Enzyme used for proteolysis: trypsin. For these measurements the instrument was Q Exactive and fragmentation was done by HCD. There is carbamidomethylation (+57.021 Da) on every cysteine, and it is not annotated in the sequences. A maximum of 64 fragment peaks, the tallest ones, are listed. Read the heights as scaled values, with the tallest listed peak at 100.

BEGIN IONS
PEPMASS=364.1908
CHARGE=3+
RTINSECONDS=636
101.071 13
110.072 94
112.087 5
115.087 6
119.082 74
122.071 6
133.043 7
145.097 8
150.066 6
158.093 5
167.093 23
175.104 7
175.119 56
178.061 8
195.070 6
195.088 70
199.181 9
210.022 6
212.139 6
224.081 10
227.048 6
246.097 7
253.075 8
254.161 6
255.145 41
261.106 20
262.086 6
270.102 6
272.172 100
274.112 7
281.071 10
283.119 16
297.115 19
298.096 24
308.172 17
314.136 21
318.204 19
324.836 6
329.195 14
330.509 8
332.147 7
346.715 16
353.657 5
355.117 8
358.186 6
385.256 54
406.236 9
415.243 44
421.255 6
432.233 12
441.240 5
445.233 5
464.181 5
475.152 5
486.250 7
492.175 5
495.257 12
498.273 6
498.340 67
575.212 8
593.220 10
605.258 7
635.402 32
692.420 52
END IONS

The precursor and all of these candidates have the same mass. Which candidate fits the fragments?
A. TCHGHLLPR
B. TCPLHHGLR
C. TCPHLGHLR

Chosen: A (TCHGHLLPR).

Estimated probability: 0.99
Interpreted peaks:
110.072: imm(H)
112.087: imm(R-17)
133.043: imm(C(cam))
158.093: y1-17
167.093: int(HG-28)
175.119: y1
195.088: int(HG)
254.161: y2-18
255.145: y2-17
262.086: b2
270.102: int(CH-28)
272.172: y2
297.115: b5(2+)
298.096: int(CH)
308.172: int(GHL)
318.204: y5(2+)
330.509: y8(3+)
332.147: int(HGH)
346.715: y6(2+)
353.657: b6(2+)
355.117: int(CHG)
358.186: p-18(3+)
385.256: y3
415.243: y7(2+)
421.255: int(GHLL)
445.233: int(HGHL)
492.175: int(CHGH)
495.257: y8(2+)
498.340: y4
575.212: b5-18
593.220: b5
635.402: y5
692.420: y6